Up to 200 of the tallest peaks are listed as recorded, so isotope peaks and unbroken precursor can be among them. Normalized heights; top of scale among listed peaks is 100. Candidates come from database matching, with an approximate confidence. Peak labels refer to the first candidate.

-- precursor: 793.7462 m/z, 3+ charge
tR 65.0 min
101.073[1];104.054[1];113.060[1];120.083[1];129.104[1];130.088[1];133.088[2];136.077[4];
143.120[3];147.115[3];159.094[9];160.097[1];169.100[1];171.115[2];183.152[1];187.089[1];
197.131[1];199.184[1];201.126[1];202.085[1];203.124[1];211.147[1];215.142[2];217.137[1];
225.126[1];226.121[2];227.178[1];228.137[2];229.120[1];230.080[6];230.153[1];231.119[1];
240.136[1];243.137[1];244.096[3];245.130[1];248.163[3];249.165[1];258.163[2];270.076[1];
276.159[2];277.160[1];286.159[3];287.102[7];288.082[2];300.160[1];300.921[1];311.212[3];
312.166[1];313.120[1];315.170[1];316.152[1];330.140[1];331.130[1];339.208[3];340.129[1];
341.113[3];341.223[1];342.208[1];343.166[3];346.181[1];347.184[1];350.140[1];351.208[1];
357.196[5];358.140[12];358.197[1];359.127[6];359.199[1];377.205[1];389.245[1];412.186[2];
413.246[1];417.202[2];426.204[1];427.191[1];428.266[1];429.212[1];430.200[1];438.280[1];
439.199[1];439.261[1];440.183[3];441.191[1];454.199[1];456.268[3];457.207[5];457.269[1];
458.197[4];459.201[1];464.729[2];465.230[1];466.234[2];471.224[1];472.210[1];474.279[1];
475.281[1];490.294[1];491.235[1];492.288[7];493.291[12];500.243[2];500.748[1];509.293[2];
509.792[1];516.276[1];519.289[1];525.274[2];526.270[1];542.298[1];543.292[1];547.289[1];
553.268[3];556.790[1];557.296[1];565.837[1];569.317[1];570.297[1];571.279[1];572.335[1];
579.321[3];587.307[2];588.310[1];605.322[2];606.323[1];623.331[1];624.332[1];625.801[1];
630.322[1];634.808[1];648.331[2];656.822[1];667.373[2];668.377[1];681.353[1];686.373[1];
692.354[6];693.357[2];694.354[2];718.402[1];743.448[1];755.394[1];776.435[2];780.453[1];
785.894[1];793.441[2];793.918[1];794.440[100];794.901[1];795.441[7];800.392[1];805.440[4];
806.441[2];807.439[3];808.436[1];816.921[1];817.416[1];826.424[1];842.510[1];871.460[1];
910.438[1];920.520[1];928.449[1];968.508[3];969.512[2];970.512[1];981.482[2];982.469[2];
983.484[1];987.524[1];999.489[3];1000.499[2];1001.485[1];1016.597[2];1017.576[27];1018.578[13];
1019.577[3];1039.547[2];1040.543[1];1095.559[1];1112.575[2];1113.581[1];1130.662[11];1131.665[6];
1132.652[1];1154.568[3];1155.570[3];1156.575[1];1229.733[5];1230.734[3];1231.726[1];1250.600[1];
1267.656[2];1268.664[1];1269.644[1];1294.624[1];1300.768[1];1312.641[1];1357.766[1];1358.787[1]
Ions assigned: {"101.073": "imm. Q", "129.104": "y1-H2O", "130.088": "y1-NH3", "136.077": "imm. Y", "147.115": "y1", "215.142": "a2", "225.126": "b2-H2O", "230.153": "y2-H2O", "243.137": "b2", "248.163": "y2", "249.165": "y2 13C", "359.199": "y3-H2O", "377.205": "y3", "490.294": "y4", "557.296": "b5", "587.307": "y5-H2O", "588.310": "y5-H2O 13C", "605.322": "y5", "606.323": "y5 13C", "692.354": "y6", "693.357": "y6 13C", "800.392": "b7", "805.440": "y7", "806.441": "y7 13C", "910.438": "b8-H2O", "928.449": "b8", "968.508": "y8", "969.512": "y8 13C", "970.512": "y8 13C2", "981.482": "b9-H2O", "982.469": "b9-NH3", "999.489": "b9", "1000.499": "b9 13C", "1039.547": "y9", "1040.543": "y9 13C", "1095.559": "b10-NH3", "1112.575": "b10", "1113.581": "b10 13C", "1154.568": "y10", "1155.570": "y10 13C", "1156.575": "y10 13C2", "1267.656": "y11", "1268.664": "y11 13C"}
Candidate sequences: {"ELSLNDQQALIDAYISDLETK": "98%"}
PTMs: none
Molecular formula: C103H167N25O39
Monoisotopic mass: 2378.1853 Da
Share of listed intensity explained: 16%
Backbone bonds with an ion: 16 of 20
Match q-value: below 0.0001
Order not fixed by the main ion series: E1-L2, S3-N5, D6-Q7
Probably co-isolated: NDGAVLPILDLNGFK [z=2] - b2 230.080, b3 287.102, y3 351.208, b4 358.140, b5 457.207, b6 570.297

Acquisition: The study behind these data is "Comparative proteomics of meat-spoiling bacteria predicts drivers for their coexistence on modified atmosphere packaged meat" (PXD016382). The sample was digested using trypsin. Mass spectrometer Q Exactive HF-X, fragmentation HCD.